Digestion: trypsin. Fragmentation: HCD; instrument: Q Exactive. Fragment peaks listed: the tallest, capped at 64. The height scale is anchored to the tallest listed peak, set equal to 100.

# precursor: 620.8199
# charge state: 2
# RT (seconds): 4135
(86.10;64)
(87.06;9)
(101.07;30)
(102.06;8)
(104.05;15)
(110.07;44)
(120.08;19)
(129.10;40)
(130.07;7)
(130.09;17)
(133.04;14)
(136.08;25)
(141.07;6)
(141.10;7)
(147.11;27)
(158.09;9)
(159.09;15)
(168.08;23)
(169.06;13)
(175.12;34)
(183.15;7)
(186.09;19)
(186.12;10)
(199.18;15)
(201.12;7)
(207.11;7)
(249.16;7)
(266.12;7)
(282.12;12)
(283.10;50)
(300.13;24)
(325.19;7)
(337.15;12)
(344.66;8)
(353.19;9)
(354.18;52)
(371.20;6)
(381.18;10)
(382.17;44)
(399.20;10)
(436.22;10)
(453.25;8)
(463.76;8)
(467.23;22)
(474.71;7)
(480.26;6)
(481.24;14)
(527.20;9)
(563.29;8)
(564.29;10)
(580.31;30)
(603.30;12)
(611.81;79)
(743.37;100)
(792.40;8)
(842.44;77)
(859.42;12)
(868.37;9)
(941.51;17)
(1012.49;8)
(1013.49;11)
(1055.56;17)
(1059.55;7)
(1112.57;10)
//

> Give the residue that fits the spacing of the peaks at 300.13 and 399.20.
gap=99.07; residue=valine (V); residue mass=99.07

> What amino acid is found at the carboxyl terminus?
Arginine, symbol R.

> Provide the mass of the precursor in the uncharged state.
The neutral mass is 1239.625 Da, from (m/z − 1.00728) × 2.

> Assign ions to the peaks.
175.12 (y1 +R) | 467.23 (y3 +YE) | 580.31 (y4 +L) | 743.37 (y5 +Y) | 842.44 (y6 +V) | 941.51 (y7 +V) | 1055.56 (y8 +N) | 1112.57 (y9 +G) | 186.09 (b2 +QG) | 300.13 (b3 +N) | 399.20 (b4 +V) | 168.08 (b2-H2O) | 169.06 (b2-NH3) | 282.12 (b3-H2O) | 283.10 (b3-NH3) | 382.17 (b4-NH3) | 480.26 (b5-H2O) | 481.24 (b5-NH3) | 101.07 (a1) | 158.09 (a2) | 371.20 (a4) | 611.81 (parent-H2O(2+)) | 86.10 (imm L/I) | 87.06 (imm N) | 102.06 (imm E) | 136.08 (imm Y)

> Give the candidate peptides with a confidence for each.
QGNVVYLYER (very strong, 99%)

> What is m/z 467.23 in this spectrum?
m/z 467.23 = y3; the last 3 residues (YER), charge 1+.

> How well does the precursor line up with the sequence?
Referenced to the computed m/z of 620.8197, the error is +0.4 ppm.

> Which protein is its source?
Methylcrotonoyl-CoA carboxylase subunit alpha, mitochondrial (NEMVEDRAFT_v1g162924, A7RUP0), residues 251 to 260 (not unique: other genes encoding it, 1).

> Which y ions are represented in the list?
y1, y3, y4, y5, y6, y7, y8 and y9.